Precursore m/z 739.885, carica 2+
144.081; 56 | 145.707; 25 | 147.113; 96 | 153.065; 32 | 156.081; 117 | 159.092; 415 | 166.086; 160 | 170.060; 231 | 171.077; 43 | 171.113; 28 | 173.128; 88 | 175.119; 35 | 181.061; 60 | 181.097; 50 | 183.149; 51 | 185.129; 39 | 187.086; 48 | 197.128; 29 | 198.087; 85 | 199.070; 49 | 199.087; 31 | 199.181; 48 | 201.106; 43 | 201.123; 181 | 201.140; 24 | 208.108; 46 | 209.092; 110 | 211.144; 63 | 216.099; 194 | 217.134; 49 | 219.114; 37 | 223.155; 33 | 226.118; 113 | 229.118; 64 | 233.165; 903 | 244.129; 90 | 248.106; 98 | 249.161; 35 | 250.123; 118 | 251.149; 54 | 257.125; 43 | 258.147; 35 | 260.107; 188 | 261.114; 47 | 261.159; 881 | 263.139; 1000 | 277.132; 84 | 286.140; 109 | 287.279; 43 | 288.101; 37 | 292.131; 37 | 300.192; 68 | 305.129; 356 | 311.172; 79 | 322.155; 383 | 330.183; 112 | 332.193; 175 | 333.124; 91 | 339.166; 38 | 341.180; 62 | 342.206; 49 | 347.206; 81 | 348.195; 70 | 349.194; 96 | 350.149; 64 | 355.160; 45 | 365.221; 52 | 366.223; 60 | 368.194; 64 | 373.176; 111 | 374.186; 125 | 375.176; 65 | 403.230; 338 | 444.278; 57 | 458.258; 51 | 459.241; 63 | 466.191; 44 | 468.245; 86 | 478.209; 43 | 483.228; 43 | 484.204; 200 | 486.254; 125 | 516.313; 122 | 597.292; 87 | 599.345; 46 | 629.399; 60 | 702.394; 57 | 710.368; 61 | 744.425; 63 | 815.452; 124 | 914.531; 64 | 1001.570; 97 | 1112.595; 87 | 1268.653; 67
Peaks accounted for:
  147.113 y1
  159.092 immonium W
  244.129 y2-NH3
  257.125 internal-AAN
  258.147 internal-SGL
  261.159 y2
  286.140 internal-GLD
  322.155 a2
  332.193 y3
  350.149 b2
  403.230 y4
  478.209 b3
  516.313 y5
  629.399 y6
  744.425 y7
  914.531 y9
  1001.570 y10
  1112.595 y11-NH3
Sequence: WYQSGLDLIAANK (prob. 99%)
Modified residues: none | Elemental formula: C68H103N17O20 | Calculated monoisotopic mass: 1477.7565 Da | Backbone bonds with an ion: 10 of 12 | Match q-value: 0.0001 | Protein match: UDP-N-acetylglucosamine diphosphorylase (MMYC01_204147, A0A175W8M9) | Protein positions: 111-123 | Protein's organism: Madurella mycetomatis | Observed mass: 1477.755 Da | Order not shown by the fragments: W1-Y2, G5-L6

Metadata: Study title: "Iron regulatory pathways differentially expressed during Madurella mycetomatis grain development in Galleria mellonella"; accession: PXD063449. Sample species: Madurella mycetomatis. Sample details: strain: MM55; material: mycelia; treatment: iron limitation; time: 7 days; medium: iron-deplete yeast nitrogen base with glucose and glutamine, pH 6.5; extract: SDS lysate, FASP tryptic digest. Digested with trypsin. These are HCD spectra acquired on Q Exactive.